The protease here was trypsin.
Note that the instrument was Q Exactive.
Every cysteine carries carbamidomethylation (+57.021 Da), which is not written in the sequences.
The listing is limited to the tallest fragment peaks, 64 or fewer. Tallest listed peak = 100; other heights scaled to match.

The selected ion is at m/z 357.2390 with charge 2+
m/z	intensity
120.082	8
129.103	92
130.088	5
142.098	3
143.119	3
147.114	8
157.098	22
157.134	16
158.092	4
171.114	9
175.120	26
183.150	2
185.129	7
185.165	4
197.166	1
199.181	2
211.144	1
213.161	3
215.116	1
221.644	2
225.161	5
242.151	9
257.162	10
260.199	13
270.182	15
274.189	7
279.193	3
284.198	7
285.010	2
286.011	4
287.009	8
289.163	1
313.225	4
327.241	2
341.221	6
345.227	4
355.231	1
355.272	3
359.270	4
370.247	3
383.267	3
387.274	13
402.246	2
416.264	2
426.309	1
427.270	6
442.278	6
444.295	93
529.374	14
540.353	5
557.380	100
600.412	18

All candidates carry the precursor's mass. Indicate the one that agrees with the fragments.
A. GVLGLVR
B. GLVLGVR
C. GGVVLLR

A, i.e. GVLGLVR. Matched ions (b and y): 8 for A, 6 for B and 1 for C.

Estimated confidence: strong
Peak identities: y1 175.120 | y2 274.189 | y3 387.274 | y4 444.295 | y5 557.380 | y5++ 279.193 | b2 157.098 | b3 270.182 | y1-NH3 158.092 | y2-NH3 257.162 | y3-NH3 370.247 | y4-NH3 427.270 | y5-NH3 540.353 | a2 129.103 | LG-CO internal 143.119 | LG internal 171.114 | VL-CO internal 185.165 | VL internal 213.161 | LGL internal 284.198 | VLGL internal 383.267